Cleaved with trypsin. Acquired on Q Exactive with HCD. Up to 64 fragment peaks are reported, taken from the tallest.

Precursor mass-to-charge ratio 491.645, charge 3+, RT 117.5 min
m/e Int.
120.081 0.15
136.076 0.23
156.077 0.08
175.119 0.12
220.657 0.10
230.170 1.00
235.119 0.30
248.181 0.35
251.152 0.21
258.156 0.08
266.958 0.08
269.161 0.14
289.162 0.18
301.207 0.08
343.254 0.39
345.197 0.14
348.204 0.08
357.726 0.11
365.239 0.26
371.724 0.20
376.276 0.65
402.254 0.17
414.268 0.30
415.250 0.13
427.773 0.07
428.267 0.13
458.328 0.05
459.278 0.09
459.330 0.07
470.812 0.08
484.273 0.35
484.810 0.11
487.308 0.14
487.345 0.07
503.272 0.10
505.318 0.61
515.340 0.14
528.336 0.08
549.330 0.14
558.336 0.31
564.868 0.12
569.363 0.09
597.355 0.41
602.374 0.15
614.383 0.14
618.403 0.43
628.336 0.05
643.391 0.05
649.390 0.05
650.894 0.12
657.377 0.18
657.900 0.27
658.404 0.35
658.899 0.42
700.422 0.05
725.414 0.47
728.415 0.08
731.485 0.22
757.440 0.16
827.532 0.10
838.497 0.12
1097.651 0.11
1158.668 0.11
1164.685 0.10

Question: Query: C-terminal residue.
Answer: It is lysine (K).

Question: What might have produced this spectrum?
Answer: (tmt)-DRLQLLEK(tmt)
Estimated confidence: near certain, 99%

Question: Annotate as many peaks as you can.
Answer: {"230.170": "whole tag", "251.152": "b2++", "345.197": "b1", "371.724": "b4++", "376.276": "y1", "428.267": "b5++", "484.273": "b2-NH3", "484.810": "b6++", "487.308": "y2-H2O", "505.318": "y2", "549.330": "b7++", "564.868": "y7++", "597.355": "b3-NH3", "614.383": "b3", "618.403": "y3", "725.414": "b4-NH3", "731.485": "y4", "838.497": "b5-NH3", "1097.651": "b7"}